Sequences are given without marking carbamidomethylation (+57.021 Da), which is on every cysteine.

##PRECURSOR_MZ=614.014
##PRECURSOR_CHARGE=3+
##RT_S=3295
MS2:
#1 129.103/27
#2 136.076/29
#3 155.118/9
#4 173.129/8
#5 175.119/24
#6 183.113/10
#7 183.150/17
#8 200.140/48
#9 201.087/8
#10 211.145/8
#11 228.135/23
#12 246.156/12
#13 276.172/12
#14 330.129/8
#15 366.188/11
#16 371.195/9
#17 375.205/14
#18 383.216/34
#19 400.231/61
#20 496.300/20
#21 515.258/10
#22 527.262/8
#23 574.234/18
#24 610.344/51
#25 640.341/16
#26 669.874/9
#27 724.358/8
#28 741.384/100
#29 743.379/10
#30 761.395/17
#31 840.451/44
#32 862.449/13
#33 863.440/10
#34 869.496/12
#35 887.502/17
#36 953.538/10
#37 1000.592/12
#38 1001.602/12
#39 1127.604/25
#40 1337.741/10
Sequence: NLFKPLSSLVMNIHAR - confident, 99%
Mods: none; Calculated mass: 1839.0189 Da; Intensity explained: 66%; Cleavages seen: 12 of 15; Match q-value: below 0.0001; Observed mass: 1839.020 Da; Stretches of unproven order: N1-L2, P5-L6
Peaks accounted for:
175.12: y(1)
183.15: internal-PL-CO
200.14: a(2)
211.15: internal-PL
228.14: b(2)
246.16: y(2)
276.17: internal-FK
366.19: y(3)-NH3
371.20: y(6)^2
375.21: b(3)
383.22: y(3)
496.30: y(4)
610.34: y(5)
724.36: y(6)-NH3
741.38: y(6)
840.45: y(7)
869.50: b(8)-H2O
887.50: b(8)
953.54: y(8)
1000.59: b(9)
1001.60: b(9) M+1
1127.60: y(10)
1337.74: y(12)

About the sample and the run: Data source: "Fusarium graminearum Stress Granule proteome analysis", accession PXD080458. Organism: Fusarium graminearum. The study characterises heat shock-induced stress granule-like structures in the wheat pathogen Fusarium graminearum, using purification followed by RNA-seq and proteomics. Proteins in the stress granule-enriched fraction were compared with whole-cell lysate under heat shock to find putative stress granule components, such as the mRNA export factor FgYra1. Sample conditions: extract: stress granule-enriched fraction. Proteolytic enzyme: trypsin. Recorded on Q Exactive.